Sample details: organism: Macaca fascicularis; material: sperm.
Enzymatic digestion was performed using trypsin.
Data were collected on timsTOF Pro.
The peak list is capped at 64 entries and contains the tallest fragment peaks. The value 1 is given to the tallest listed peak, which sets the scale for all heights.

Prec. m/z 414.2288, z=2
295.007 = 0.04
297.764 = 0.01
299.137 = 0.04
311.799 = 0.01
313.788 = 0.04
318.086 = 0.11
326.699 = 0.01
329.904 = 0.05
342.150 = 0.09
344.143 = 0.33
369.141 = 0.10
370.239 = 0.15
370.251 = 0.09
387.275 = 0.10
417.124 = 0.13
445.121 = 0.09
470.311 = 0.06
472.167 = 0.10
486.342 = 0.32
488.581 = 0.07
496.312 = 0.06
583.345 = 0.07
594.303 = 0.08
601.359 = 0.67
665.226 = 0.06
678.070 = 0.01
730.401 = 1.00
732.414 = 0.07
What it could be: {"PEDVLVR": "95%"}
Mods: none; Molecular formula: C36H62N10O12; Monoisotopic mass: 826.4549 Da; Matched intensity: 65%; Observed mass: 826.443 Da; Cleavage: one end was not made by the enzyme
Peaks accounted for:
- int(EDV), 344.143
- y_3-NH3, 370.251
- y_3, 387.275
- y_4, 486.342
- y_5-H2O, 583.345
- y_5, 601.359
- y_6, 730.401